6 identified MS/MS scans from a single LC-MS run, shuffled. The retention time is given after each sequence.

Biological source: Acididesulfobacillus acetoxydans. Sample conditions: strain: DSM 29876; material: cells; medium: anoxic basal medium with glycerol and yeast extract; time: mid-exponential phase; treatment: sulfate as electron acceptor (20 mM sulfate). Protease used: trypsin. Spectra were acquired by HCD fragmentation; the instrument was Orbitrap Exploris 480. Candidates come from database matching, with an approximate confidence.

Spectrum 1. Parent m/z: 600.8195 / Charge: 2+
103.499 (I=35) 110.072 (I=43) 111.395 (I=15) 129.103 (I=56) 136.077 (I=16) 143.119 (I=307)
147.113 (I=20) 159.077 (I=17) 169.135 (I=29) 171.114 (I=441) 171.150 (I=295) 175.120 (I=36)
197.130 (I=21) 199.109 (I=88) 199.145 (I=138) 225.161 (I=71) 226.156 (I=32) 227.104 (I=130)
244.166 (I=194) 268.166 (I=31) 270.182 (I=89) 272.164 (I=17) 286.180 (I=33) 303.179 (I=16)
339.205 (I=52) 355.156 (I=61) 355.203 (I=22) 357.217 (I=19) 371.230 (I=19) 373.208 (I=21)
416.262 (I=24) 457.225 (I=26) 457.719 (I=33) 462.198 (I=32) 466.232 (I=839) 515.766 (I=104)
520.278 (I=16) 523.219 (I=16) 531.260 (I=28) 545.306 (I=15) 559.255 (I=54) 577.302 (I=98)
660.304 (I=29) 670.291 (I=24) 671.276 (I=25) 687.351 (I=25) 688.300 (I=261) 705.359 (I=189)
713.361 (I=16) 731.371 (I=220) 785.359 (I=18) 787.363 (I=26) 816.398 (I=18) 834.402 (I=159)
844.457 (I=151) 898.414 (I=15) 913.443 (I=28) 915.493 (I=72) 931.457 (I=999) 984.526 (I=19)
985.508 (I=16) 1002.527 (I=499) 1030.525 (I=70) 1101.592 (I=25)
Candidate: GIVPEQGFEPK (99%)
Peak labels:
103.499 (I=35)[?] 110.072 (I=43)[?] 111.395 (I=15)[?] 129.103 (I=56)[y1-H2O] 136.077 (I=16)[?] 143.119 (I=307)[a2]
147.113 (I=20)[y1] 159.077 (I=17)[?] 169.135 (I=29)[internal VP-CO] 171.114 (I=441)[b2] 171.150 (I=295)[?] 175.120 (I=36)[?]
197.130 (I=21)[internal VP] 199.109 (I=88)[internal PE-CO] 199.145 (I=138)[?] 225.161 (I=71)[?] 226.156 (I=32)[y2-H2O] 227.104 (I=130)[internal PE]
244.166 (I=194)[y2] 268.166 (I=31)[?] 270.182 (I=89)[b3] 272.164 (I=17)[?] 286.180 (I=33)[?] 303.179 (I=16)[?]
339.205 (I=52)[?] 355.156 (I=61)[?] 355.203 (I=22)[y3-H2O] 357.217 (I=19)[?] 371.230 (I=19)[?] 373.208 (I=21)[y3]
416.262 (I=24)[?] 457.225 (I=26)[y8-H2O²⁺] 457.719 (I=33)[y8-NH3²⁺] 462.198 (I=32)[internal EQGF] 466.232 (I=839)[y8²⁺] 515.766 (I=104)[y9²⁺]
520.278 (I=16)[y4] 523.219 (I=16)[?] 531.260 (I=28)[?] 545.306 (I=15)[?] 559.255 (I=54)[internal PEQGF] 577.302 (I=98)[y5]
660.304 (I=29)[?] 670.291 (I=24)[?] 671.276 (I=25)[?] 687.351 (I=25)[y6-H2O] 688.300 (I=261)[internal PEQGFE] 705.359 (I=189)[y6]
713.361 (I=16)[?] 731.371 (I=220)[?] 785.359 (I=18)[?] 787.363 (I=26)[?] 816.398 (I=18)[y7-H2O] 834.402 (I=159)[y7]
844.457 (I=151)[?] 898.414 (I=15)[?] 913.443 (I=28)[y8-H2O] 915.493 (I=72)[?] 931.457 (I=999)[y8] 984.526 (I=19)[?]
985.508 (I=16)[?] 1002.527 (I=499)[?] 1030.525 (I=70)[y9] 1101.592 (I=25)[?]
Another precursor seems to contribute: VVSALEGELQR, charge 2, m/z 600.84; its peaks: y1 175.12, b2 199.15, b3 286.18, y2 303.18, b4 357.22, y3 416.26, y4 545.31, y6 731.37, y7 844.46, y8 915.49, y9 1002.53, y10 1101.59
Retention time: 21.3 min

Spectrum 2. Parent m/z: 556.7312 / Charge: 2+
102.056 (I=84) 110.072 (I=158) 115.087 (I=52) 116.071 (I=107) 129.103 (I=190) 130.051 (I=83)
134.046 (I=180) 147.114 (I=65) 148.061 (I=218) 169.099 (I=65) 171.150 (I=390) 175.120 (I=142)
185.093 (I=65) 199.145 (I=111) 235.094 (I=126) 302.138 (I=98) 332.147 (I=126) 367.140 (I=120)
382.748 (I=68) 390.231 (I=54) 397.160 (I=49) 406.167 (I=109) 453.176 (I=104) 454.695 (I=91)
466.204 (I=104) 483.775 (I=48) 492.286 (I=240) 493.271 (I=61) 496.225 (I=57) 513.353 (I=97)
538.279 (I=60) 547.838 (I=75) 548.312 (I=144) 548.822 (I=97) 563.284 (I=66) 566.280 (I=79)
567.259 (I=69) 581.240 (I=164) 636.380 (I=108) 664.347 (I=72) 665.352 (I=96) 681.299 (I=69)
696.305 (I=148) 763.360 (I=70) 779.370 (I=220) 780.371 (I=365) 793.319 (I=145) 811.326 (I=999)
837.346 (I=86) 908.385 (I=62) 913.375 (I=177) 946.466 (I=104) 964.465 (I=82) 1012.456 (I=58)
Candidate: DSGVHAEDPAD (98%)
Peak labels:
102.056 (I=84)[immonium E] 110.072 (I=158)[immonium H] 115.087 (I=52)[?] 116.071 (I=107)[?] 129.103 (I=190)[?] 130.051 (I=83)[?]
134.046 (I=180)[y1] 147.114 (I=65)[?] 148.061 (I=218)[?] 169.099 (I=65)[?] 171.150 (I=390)[?] 175.120 (I=142)[?]
185.093 (I=65)[?] 199.145 (I=111)[?] 235.094 (I=126)[?] 302.138 (I=98)[y3] 332.147 (I=126)[?] 367.140 (I=120)[?]
382.748 (I=68)[?] 390.231 (I=54)[?] 397.160 (I=49)[b8-H2O²⁺] 406.167 (I=109)[b8²⁺] 453.176 (I=104)[internal HAED] 454.695 (I=91)[b9²⁺]
466.204 (I=104)[?] 483.775 (I=48)[?] 492.286 (I=240)[?] 493.271 (I=61)[?] 496.225 (I=57)[b5] 513.353 (I=97)[?]
538.279 (I=60)[?] 547.838 (I=75)[?] 548.312 (I=144)[?] 548.822 (I=97)[?] 563.284 (I=66)[?] 566.280 (I=79)[?]
567.259 (I=69)[b6] 581.240 (I=164)[?] 636.380 (I=108)[?] 664.347 (I=72)[?] 665.352 (I=96)[?] 681.299 (I=69)[?]
696.305 (I=148)[b7] 763.360 (I=70)[?] 779.370 (I=220)[?] 780.371 (I=365)[?] 793.319 (I=145)[b8-H2O] 811.326 (I=999)[b8]
837.346 (I=86)[?] 908.385 (I=62)[b9] 913.375 (I=177)[?] 946.466 (I=104)[?] 964.465 (I=82)[?] 1012.456 (I=58)[?]
Retention time: 7.5 min

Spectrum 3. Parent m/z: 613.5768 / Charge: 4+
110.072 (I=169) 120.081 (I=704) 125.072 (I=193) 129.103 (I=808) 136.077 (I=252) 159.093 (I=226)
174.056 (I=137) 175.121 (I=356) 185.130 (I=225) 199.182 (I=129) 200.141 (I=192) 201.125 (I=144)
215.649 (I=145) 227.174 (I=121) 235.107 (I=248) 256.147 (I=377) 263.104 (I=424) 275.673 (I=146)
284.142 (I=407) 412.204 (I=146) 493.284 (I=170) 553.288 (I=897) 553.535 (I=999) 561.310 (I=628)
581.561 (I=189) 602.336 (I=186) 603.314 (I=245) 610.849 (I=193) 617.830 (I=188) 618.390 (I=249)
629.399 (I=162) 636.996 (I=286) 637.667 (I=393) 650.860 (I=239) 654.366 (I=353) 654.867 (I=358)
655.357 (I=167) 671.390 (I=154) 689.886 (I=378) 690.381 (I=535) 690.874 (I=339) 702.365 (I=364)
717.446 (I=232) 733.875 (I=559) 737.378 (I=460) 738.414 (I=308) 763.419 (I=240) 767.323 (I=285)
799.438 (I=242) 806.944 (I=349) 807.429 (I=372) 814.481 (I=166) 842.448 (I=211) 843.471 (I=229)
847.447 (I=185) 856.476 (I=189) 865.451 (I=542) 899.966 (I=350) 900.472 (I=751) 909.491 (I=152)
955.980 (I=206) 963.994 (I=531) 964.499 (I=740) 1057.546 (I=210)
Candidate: AGIPWQDASFASVHGRDLASLPR (90%)
Peak labels:
110.072 (I=169)[immonium H] 120.081 (I=704)[immonium F] 125.072 (I=193)[?] 129.103 (I=808)[?] 136.077 (I=252)[?] 159.093 (I=226)[immonium W]
174.056 (I=137)[?] 175.121 (I=356)[y1] 185.130 (I=225)[?] 199.182 (I=129)[?] 200.141 (I=192)[?] 201.125 (I=144)[?]
215.649 (I=145)[?] 227.174 (I=121)[?] 235.107 (I=248)[?] 256.147 (I=377)[?] 263.104 (I=424)[?] 275.673 (I=146)[?]
284.142 (I=407)[?] 412.204 (I=146)[?] 493.284 (I=170)[?] 553.288 (I=897)[y20⁴⁺] 553.535 (I=999)[y20⁴⁺ iso1] 561.310 (I=628)[y10²⁺]
581.561 (I=189)[y21⁴⁺] 602.336 (I=186)[y11-NH3²⁺] 603.314 (I=245)[?] 610.849 (I=193)[y11²⁺] 617.830 (I=188)[?] 618.390 (I=249)[?]
629.399 (I=162)[?] 636.996 (I=286)[?] 637.667 (I=393)[?] 650.860 (I=239)[?] 654.366 (I=353)[y12²⁺] 654.867 (I=358)[y12²⁺ iso1]
655.357 (I=167)[?] 671.390 (I=154)[?] 689.886 (I=378)[y13²⁺] 690.381 (I=535)[?] 690.874 (I=339)[?] 702.365 (I=364)[?]
717.446 (I=232)[?] 733.875 (I=559)[?] 737.378 (I=460)[y20³⁺] 738.414 (I=308)[?] 763.419 (I=240)[y14²⁺] 767.323 (I=285)[?]
799.438 (I=242)[?] 806.944 (I=349)[y15²⁺] 807.429 (I=372)[?] 814.481 (I=166)[?] 842.448 (I=211)[y16²⁺] 843.471 (I=229)[?]
847.447 (I=185)[?] 856.476 (I=189)[?] 865.451 (I=542)[?] 899.966 (I=350)[y17²⁺] 900.472 (I=751)[y17²⁺ iso1] 909.491 (I=152)[?]
955.980 (I=206)[?] 963.994 (I=531)[y18²⁺] 964.499 (I=740)[y18²⁺ iso1] 1057.546 (I=210)[?]
Retention time: 30.1 min

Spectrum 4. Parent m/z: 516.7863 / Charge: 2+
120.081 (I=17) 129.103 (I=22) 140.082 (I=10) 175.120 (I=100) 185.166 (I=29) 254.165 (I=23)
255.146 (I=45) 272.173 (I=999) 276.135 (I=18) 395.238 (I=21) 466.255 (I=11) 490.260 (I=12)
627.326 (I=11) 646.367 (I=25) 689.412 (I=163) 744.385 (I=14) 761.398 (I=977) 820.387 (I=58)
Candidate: AGFLTRDPR (99%)
Peak labels:
120.081 (I=17)[immonium F] 129.103 (I=22)[?] 140.082 (I=10)[?] 175.120 (I=100)[y1] 185.166 (I=29)[?] 254.165 (I=23)[?]
255.146 (I=45)[y2-NH3] 272.173 (I=999)[y2] 276.135 (I=18)[b3] 395.238 (I=21)[?] 466.255 (I=11)[?] 490.260 (I=12)[?]
627.326 (I=11)[y5-NH3] 646.367 (I=25)[b6] 689.412 (I=163)[?] 744.385 (I=14)[?] 761.398 (I=977)[b7] 820.387 (I=58)[?]
Retention time: 13.0 min

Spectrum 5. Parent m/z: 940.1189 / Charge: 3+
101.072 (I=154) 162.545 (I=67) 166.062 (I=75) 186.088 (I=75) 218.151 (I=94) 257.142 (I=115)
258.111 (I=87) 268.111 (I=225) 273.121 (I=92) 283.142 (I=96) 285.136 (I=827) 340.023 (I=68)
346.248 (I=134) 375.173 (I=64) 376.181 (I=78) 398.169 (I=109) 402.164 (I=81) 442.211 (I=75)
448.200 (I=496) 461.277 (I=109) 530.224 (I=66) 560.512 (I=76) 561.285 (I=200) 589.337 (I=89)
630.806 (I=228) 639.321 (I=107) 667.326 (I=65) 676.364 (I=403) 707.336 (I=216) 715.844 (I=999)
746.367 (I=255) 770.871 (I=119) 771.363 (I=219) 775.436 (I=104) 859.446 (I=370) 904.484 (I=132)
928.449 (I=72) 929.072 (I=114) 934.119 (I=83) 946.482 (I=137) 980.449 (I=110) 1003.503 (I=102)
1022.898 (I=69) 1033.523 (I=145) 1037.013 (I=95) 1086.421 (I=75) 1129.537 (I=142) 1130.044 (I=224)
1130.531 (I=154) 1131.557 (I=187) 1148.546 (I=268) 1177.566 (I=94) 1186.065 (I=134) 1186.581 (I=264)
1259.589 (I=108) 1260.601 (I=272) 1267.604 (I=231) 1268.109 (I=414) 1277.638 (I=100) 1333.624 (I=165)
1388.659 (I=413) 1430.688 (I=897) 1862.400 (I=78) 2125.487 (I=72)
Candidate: FHYLGQLSGQEQPGQDEEVSQDKAK (99%)
Peak labels:
101.072 (I=154)[immonium Q] 162.545 (I=67)[?] 166.062 (I=75)[?] 186.088 (I=75)[internal GQ] 218.151 (I=94)[y2] 257.142 (I=115)[a2]
258.111 (I=87)[internal QE] 268.111 (I=225)[?] 273.121 (I=92)[internal SGQ] 283.142 (I=96)[internal QPG] 285.136 (I=827)[b2] 340.023 (I=68)[?]
346.248 (I=134)[y3] 375.173 (I=64)[?] 376.181 (I=78)[?] 398.169 (I=109)[internal PGQD] 402.164 (I=81)[internal SGQE] 442.211 (I=75)[?]
448.200 (I=496)[b3] 461.277 (I=109)[y4] 530.224 (I=66)[?] 560.512 (I=76)[?] 561.285 (I=200)[b4] 589.337 (I=89)[y5]
630.806 (I=228)[b11²⁺] 639.321 (I=107)[?] 667.326 (I=65)[y12²⁺] 676.364 (I=403)[y6] 707.336 (I=216)[y13-NH3²⁺] 715.844 (I=999)[y13²⁺]
746.367 (I=255)[b6] 770.871 (I=119)[y14-H2O²⁺] 771.363 (I=219)[y14-NH3²⁺] 775.436 (I=104)[y7] 859.446 (I=370)[b7] 904.484 (I=132)[y8]
928.449 (I=72)[?] 929.072 (I=114)[?] 934.119 (I=83)[prec-H2O³⁺] 946.482 (I=137)[b8] 980.449 (I=110)[y18²⁺] 1003.503 (I=102)[b9]
1022.898 (I=69)[?] 1033.523 (I=145)[y9] 1037.013 (I=95)[?] 1086.421 (I=75)[?] 1129.537 (I=142)[y21²⁺] 1130.044 (I=224)[y21²⁺ iso1]
1130.531 (I=154)[y10-H2O] 1131.557 (I=187)[b10] 1148.546 (I=268)[y10] 1177.566 (I=94)[y22-NH3²⁺] 1186.065 (I=134)[y22²⁺] 1186.581 (I=264)[?]
1259.589 (I=108)[y11-NH3] 1260.601 (I=272)[b11] 1267.604 (I=231)[y23²⁺] 1268.109 (I=414)[y23²⁺ iso1] 1277.638 (I=100)[?] 1333.624 (I=165)[y12]
1388.659 (I=413)[b12] 1430.688 (I=897)[y13] 1862.400 (I=78)[?] 2125.487 (I=72)[?]
Retention time: 18.7 min

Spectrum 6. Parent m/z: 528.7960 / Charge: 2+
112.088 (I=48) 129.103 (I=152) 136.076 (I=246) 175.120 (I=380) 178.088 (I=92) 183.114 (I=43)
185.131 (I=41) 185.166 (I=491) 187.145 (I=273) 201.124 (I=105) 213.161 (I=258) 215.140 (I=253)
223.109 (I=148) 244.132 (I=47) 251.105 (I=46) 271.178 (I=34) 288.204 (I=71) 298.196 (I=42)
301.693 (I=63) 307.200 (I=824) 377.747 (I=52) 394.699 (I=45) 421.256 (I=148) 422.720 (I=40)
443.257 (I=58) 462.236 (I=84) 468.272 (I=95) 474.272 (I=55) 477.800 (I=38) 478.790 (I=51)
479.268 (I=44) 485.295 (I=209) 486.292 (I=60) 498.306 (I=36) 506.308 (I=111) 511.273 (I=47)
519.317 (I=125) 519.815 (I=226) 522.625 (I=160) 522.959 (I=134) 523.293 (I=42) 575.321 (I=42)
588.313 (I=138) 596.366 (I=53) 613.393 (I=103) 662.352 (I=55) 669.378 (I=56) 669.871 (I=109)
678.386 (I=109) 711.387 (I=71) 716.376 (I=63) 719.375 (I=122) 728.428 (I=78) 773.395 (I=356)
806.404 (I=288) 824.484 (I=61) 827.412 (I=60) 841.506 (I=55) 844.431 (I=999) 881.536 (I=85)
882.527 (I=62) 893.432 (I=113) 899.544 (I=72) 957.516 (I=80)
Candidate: VLAGQNGLER (99%)
Peak labels:
112.088 (I=48)[immonium R-NH3] 129.103 (I=152)[?] 136.076 (I=246)[?] 175.120 (I=380)[y1] 178.088 (I=92)[?] 183.114 (I=43)[?]
185.131 (I=41)[?] 185.166 (I=491)[a2] 187.145 (I=273)[?] 201.124 (I=105)[?] 213.161 (I=258)[b2] 215.140 (I=253)[?]
223.109 (I=148)[?] 244.132 (I=47)[?] 251.105 (I=46)[?] 271.178 (I=34)[?] 288.204 (I=71)[?] 298.196 (I=42)[?]
301.693 (I=63)[?] 307.200 (I=824)[?] 377.747 (I=52)[?] 394.699 (I=45)[?] 421.256 (I=148)[?] 422.720 (I=40)[y8²⁺]
443.257 (I=58)[?] 462.236 (I=84)[?] 468.272 (I=95)[?] 474.272 (I=55)[y4] 477.800 (I=38)[?] 478.790 (I=51)[?]
479.268 (I=44)[?] 485.295 (I=209)[?] 486.292 (I=60)[?] 498.306 (I=36)[?] 506.308 (I=111)[?] 511.273 (I=47)[?]
519.317 (I=125)[?] 519.815 (I=226)[?] 522.625 (I=160)[?] 522.959 (I=134)[?] 523.293 (I=42)[?] 575.321 (I=42)[?]
588.313 (I=138)[y5] 596.366 (I=53)[?] 613.393 (I=103)[?] 662.352 (I=55)[?] 669.378 (I=56)[?] 669.871 (I=109)[?]
678.386 (I=109)[?] 711.387 (I=71)[?] 716.376 (I=63)[y6] 719.375 (I=122)[?] 728.428 (I=78)[?] 773.395 (I=356)[y7]
806.404 (I=288)[?] 824.484 (I=61)[?] 827.412 (I=60)[y8-NH3] 841.506 (I=55)[?] 844.431 (I=999)[y8] 881.536 (I=85)[?]
882.527 (I=62)[?] 893.432 (I=113)[?] 899.544 (I=72)[?] 957.516 (I=80)[y9]
Retention time: 11.2 min